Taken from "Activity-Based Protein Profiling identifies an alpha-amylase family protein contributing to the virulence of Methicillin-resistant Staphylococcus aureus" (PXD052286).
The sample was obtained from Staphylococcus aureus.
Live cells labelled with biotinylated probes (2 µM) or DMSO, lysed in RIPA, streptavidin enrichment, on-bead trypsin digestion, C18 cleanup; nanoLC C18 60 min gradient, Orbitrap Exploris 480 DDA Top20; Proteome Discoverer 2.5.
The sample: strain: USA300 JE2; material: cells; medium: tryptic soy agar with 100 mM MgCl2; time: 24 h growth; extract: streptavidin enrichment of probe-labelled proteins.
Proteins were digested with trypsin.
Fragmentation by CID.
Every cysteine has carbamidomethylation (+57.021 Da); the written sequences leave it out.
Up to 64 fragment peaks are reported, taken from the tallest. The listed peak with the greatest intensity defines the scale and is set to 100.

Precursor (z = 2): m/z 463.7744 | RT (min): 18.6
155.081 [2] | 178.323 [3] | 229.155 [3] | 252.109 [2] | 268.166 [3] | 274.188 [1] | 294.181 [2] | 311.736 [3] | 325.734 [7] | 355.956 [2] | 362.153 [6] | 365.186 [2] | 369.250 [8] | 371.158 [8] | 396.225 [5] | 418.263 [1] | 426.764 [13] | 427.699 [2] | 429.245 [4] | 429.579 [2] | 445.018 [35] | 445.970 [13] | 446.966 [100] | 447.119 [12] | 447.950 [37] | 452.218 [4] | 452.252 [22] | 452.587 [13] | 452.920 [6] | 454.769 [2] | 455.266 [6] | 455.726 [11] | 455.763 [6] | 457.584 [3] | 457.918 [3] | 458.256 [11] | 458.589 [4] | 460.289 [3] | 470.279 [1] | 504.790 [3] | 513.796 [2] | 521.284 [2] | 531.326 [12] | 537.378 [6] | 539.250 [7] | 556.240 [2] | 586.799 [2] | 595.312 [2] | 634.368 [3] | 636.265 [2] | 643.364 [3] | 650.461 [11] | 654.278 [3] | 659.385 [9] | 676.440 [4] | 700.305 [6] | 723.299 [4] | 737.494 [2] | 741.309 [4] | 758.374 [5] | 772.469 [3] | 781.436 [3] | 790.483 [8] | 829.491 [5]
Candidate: PGLQASVVR (0.85)
Molecular formula: C40H71N13O12; Monoisotopic mass: 925.5345 Da; Precursor error: -0.3 ppm; Intensity explained: 12%; Cleavages seen: 6 of 8; Species: Staphylococcus aureus; Precursor neutral mass: 925.534 Da
Explained peaks:
b2: 155.081
b3: 268.166
y2: 274.188
b4: 396.225
precursor-H2O²⁺: 454.769
precursor-NH3²⁺: 455.266
precursor-NH3²⁺+i: 455.763
y4: 460.289
y5: 531.326
y6: 659.385
y7: 772.469
y8: 829.491